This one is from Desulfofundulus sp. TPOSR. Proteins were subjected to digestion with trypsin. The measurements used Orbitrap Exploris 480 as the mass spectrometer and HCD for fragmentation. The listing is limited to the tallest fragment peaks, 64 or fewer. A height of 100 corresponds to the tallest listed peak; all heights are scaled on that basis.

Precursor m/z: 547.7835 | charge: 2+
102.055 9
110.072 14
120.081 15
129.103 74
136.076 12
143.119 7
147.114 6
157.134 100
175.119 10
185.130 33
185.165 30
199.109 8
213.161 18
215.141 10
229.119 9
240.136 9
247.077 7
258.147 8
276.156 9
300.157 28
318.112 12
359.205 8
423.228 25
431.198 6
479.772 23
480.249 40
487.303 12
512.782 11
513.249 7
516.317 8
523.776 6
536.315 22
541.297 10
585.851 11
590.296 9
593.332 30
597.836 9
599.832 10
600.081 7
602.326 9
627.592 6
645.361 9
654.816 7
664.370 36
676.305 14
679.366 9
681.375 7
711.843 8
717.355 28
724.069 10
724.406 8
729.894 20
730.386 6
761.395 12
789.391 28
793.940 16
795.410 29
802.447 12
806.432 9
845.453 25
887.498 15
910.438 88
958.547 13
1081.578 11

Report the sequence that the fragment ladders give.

The precursor ion (m/z 547.7835, charge 2+) has a neutral mass of 1093.552 Da.

Reading the y ions from the C-terminus, with water plus a proton (19.018) as the start:
y1 147.114: +128.096 = K
y2 276.156: +129.042 = E
y3 423.228: +147.072 = F
y4 480.249: +57.021 = G
y5 593.332: +113.083 = L/I
y6 664.370: +71.038 = A
y7 795.410: +131.040 = M
y8 910.438: +115.028 = D
Going from the last y ion to the whole peptide (MH+): 184.12 = maybe A + L/I; order not shown

With a proton (1.007) as the starting point, the b ladder from the N-terminus reads:
b2 185.130: +184.123 = maybe A + L/I; order not shown
b3 300.157: +115.027 = D
b4 431.198: +131.041 = M

The steps fix [184.123 Da]DMALGFEK, where a mass stands for residues that they leave open. Mass does not tell L from I, so L stands for either.

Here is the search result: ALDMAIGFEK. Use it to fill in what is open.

184.123 = AL (calculated 184.121)
The peptide's calculated mass is 1093.548 Da.

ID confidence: 99%
Peaks accounted for:
  147.114 y1 +K
  276.156 y2 +E
  423.228 y3 +F
  480.249 y4 +G
  593.332 y5 +I
  664.370 y6 +A
  795.410 y7 +M
  910.438 y8 +D
  185.130 b2 +AL
  300.157 b3 +D
  431.198 b4 +M
  129.103 y1-H2O
  258.147 y2-H2O
  157.134 a2
  229.119 internal-LD
  247.077 internal-DM
  318.112 internal-DMA
  102.055 E immonium
  120.081 F immonium